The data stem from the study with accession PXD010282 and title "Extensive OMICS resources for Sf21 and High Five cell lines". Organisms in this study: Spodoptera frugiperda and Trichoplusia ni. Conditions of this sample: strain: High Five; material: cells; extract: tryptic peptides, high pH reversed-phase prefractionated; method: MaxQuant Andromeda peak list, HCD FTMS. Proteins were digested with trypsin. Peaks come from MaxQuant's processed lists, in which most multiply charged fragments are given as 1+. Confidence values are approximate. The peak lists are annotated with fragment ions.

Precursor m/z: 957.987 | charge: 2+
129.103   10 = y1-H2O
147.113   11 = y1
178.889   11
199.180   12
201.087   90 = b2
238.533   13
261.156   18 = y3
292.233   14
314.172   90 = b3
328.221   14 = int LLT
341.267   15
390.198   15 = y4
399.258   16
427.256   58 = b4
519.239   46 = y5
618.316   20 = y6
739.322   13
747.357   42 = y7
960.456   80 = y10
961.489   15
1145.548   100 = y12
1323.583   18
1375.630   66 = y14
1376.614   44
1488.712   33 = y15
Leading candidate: AEILLTEGQGGVEVEEGGK
Est. probability: 99%
Modified residues: none; Theoretical neutral mass: 1913.9582 Da; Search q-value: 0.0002; From protein: WD repeat-containing protein 46 (LOC113504504, A0A7E5WQK5); Species: Trichoplusia ni; Measured neutral mass: 1913.959 Da; Stretches of unproven order: A1-E2, T6-E7, G8-Q9, G10-V12